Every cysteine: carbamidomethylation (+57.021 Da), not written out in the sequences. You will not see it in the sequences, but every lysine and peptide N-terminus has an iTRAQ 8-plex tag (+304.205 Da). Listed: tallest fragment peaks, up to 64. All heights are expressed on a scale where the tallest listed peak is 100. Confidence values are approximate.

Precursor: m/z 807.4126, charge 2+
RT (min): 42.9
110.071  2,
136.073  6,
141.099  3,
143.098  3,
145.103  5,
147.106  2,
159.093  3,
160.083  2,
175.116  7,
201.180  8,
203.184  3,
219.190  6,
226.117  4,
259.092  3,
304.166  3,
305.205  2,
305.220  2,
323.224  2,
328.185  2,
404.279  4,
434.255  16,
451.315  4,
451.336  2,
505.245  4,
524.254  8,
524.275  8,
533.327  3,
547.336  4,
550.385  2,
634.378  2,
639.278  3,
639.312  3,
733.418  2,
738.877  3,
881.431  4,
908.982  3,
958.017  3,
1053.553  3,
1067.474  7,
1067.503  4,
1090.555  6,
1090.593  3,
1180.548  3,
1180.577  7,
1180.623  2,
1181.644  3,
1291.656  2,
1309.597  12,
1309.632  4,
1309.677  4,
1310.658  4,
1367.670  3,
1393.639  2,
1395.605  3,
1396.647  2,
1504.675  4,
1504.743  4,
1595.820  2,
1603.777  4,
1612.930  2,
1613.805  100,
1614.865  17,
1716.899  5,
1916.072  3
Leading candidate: EIGELEDYWR (99%)
Formula: C66[13C]7H108N17[15N]O23; Calculated monoisotopic mass: 1612.8040 Da; Error: +4.1 ppm; Share of listed intensity explained: 47%; Bonds covered: 6 of 9; From protein: Protein SIEVE ELEMENT OCCLUSION B (Ahy_A02g005455, A0A445E770); Position in protein: 275-284; Protein's organism: Arachis hypogaea; Stretches of unproven order: G3-E4, L5-E6, Y8-W9
Peak assignments:
ion	m/z
immonium Y	136.073
immonium W	159.093
y(1)	175.116
b(1)	434.255
y(3)	524.254
b(2)	547.336
y(4)	639.278
y(6)	881.431
y(8)	1067.474
b(7)	1090.555
y(9)	1180.577
precursor	1613.805

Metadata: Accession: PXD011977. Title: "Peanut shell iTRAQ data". Material from Arachis hypogaea was analysed. Sample conditions: run type: fraction series; material: shell; extract: high-pH reversed-phase peptide fraction; itraq channels: mixed treatment conditions. Digestion of the proteins employed trypsin. Recorded on TripleTOF 5600.